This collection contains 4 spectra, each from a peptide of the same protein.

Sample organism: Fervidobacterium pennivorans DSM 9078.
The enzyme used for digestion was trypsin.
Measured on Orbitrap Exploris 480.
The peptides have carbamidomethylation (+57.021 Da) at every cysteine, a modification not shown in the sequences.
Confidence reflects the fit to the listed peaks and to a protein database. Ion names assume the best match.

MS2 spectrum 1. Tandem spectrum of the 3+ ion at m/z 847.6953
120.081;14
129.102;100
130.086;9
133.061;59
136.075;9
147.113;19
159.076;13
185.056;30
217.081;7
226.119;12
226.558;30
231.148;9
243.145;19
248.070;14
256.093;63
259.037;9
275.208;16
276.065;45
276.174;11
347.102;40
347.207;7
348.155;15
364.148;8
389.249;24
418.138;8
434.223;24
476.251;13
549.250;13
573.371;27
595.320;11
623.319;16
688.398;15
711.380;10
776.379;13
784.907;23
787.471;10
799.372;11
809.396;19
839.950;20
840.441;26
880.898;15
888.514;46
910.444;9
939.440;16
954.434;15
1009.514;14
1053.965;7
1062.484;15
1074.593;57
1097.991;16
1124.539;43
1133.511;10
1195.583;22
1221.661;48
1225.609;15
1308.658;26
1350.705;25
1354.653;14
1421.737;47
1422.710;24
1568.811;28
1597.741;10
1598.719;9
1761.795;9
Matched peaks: [(120.081, "imm F"), (129.102, "y1-H2O"), (130.086, "y1-NH3"), (136.075, "imm Y"), (147.113, "y1"), (248.070, "a2"), (276.065, "b2"), (347.102, "b3"), (364.148, "internal SEF"), (418.138, "b4"), (434.223, "y4"), (549.250, "y5"), (776.379, "y7"), (799.372, "y14^2"), (880.898, "y15^2"), (939.440, "y8"), (954.434, "y16^2"), (1053.965, "y18-NH3^2"), (1062.484, "y18^2"), (1097.991, "y19^2"), (1133.511, "y20^2"), (1225.609, "y11"), (1354.653, "y12"), (1597.741, "y14")]
Suggested sequence: DCAASEFYNEETGKYNIDGTEK, probability 0.99

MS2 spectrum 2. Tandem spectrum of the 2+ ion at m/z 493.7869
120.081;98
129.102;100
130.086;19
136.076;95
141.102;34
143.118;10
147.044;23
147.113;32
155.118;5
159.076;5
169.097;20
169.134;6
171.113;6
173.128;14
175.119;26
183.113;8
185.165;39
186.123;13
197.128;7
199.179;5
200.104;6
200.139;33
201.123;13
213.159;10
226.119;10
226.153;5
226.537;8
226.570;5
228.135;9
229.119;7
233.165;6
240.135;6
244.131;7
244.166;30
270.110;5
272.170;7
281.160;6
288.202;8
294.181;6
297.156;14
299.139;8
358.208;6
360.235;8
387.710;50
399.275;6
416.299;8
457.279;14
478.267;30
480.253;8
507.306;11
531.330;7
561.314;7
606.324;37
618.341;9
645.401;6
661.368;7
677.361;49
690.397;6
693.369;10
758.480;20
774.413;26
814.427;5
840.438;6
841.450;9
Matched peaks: [(120.081, "imm F"), (129.102, "y1-H2O"), (130.086, "y1-NH3"), (147.113, "y1"), (185.165, "a2"), (200.104, "internal AGA"), (213.159, "b2"), (226.119, "internal PAG"), (294.181, "y2"), (297.156, "internal PAGA"), (387.710, "y8^2"), (478.267, "y4"), (606.324, "y6"), (677.361, "y7"), (774.413, "y8")]
Suggested sequence: LVPAGAPSFK, probability 0.99

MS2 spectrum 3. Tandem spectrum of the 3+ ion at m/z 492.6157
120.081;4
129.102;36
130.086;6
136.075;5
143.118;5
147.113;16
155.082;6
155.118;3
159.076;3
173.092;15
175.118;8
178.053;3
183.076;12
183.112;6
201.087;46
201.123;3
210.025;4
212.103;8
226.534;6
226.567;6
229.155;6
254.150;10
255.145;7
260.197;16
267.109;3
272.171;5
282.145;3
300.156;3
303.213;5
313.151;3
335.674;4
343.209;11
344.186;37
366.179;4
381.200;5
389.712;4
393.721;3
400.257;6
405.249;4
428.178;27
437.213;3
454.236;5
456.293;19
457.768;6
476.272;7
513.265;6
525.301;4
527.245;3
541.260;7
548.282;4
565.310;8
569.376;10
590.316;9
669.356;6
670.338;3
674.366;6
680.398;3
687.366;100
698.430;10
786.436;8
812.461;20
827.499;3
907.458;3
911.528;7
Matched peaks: [(175.118, "y1"), (183.112, "b2-NH3"), (255.145, "y2-NH3"), (272.171, "y2"), (282.145, "internal AVE-H2O"), (300.156, "internal AVE"), (343.209, "y3"), (366.179, "internal VEH"), (381.200, "b7-NH3^2"), (389.712, "b7^2"), (437.213, "internal AVEH"), (454.236, "b8^2"), (456.293, "y4"), (548.282, "b5-NH3"), (565.310, "b5"), (569.376, "y5"), (674.366, "y12^2"), (680.398, "y6-H2O"), (698.430, "y6"), (812.461, "y7"), (907.458, "b8"), (911.528, "y8")]
Suggested sequence: KAVEHVNEIIAPR, probability 0.99

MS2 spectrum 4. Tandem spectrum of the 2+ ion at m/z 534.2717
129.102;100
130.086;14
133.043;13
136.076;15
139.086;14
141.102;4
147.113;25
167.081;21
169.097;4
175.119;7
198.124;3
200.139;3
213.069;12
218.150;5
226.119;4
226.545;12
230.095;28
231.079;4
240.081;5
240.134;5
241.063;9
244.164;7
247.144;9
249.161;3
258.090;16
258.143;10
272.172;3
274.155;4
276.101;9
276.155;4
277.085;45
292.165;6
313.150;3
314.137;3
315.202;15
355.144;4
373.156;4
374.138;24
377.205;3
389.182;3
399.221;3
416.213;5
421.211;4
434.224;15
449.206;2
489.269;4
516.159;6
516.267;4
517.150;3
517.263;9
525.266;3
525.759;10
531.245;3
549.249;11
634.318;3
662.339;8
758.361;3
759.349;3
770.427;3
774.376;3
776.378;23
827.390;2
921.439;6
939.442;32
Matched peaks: [(129.102, "y1-H2O"), (130.086, "y1-NH3"), (136.076, "imm Y"), (147.113, "y1"), (258.143, "y2-H2O"), (274.155, "b2-H2O"), (276.155, "y2"), (292.165, "b2"), (377.205, "y3"), (389.182, "b3-NH3"), (416.213, "y4-H2O"), (434.224, "y4"), (525.266, "p-H2O^2"), (525.759, "p-NH3^2"), (531.245, "y5-H2O"), (549.249, "y5"), (634.318, "b5"), (662.339, "y6"), (758.361, "y7-H2O"), (759.349, "y7-NH3"), (774.376, "b7-H2O"), (776.378, "y7"), (921.439, "b8"), (939.442, "y8")]
Suggested sequence: KYNIDGTEK, probability 0.99

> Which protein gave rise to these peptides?
Enolase (eno, H9UEN1).

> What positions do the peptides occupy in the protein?
KAVEHVNEIIAPR (67-79), LVPAGAPSFK (168-177), DCAASEFYNEETGKYNIDGTEK (243-264), KYNIDGTEK (256-264).

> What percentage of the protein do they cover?
They cover 10% of the protein, 45 of its 431 residues.